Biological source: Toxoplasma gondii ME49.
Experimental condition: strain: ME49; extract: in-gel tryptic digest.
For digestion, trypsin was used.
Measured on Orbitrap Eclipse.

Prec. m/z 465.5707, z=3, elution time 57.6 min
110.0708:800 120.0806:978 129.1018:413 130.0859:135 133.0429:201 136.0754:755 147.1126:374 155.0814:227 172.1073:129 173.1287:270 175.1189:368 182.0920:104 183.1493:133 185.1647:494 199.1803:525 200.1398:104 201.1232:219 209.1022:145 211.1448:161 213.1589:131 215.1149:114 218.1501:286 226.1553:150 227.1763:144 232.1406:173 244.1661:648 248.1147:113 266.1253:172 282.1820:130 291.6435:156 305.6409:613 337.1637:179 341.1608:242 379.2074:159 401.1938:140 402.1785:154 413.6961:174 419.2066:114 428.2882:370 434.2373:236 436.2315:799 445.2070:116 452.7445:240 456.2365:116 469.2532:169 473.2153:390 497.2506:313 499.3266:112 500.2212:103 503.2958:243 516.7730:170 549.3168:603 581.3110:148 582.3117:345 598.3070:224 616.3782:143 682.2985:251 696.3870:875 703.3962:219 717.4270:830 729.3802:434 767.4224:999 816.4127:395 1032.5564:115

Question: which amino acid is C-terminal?
Arginine, i.e. R.

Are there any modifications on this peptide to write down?
No modifications to list.

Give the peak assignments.
175.1189 y1, 232.1406 y2, 379.2074 y3, 436.2315 y4, 549.3168 y5, 696.3870 y6, 767.4224 y7, 452.7445 y8(2+), 516.7730 y10(2+), 598.3070 y11(2+), 215.1149 y2-NH3, 419.2066 y4-NH3, 182.0920 b2-H2O, 402.1785 b4-H2O, 473.2153 b5-H2O, 305.6409 b6-H2O(2+), 682.2985 b7-NH3, 341.1608 b7-H2O(2+), 172.1073 a2, 209.1022 int. AH, 266.1253 int. GAH, 337.1637 int. GAHA, 110.0708 H immonium, 120.0806 F immonium, 136.0754 Y immonium

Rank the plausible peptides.
QAYGAHAFLGFGR (prob. 99%)